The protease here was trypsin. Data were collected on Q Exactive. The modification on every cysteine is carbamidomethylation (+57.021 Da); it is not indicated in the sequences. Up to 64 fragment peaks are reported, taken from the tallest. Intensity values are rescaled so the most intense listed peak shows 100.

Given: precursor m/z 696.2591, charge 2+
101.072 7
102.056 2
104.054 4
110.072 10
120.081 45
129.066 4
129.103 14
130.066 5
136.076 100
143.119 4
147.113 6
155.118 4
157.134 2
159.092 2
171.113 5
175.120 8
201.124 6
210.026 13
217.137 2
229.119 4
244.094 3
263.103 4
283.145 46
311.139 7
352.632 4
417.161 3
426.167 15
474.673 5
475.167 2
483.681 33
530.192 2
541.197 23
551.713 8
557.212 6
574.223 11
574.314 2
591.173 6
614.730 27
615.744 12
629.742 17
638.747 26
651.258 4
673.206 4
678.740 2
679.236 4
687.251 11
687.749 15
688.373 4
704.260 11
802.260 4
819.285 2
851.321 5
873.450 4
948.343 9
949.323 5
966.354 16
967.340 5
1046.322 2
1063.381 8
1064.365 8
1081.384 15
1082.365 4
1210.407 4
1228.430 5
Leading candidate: YFDFDIYGAQD with a calcium ion in place of two protons (+37.947 Da) (unlocalised)
Confidence: 0.90
Neutral mass: 1390.504 Da
Peak identities:
136.076  Imm-Y
283.145  a2
120.081  Imm-F
966.354  y8
687.749  precursor-NH3++
1081.384  y9
426.167  b3
704.260  y6
687.251  precursor-H2O++
948.343  y8-H2O
1064.365  y9-NH3
1063.381  y9-H2O
101.072  Imm-Q
311.139  b2
201.124  internal DI-CO
591.173  y5
949.323  y8-NH3
263.103  internal FD
229.119  internal DI
129.066  internal GA
802.260  y7-NH3
819.285  y7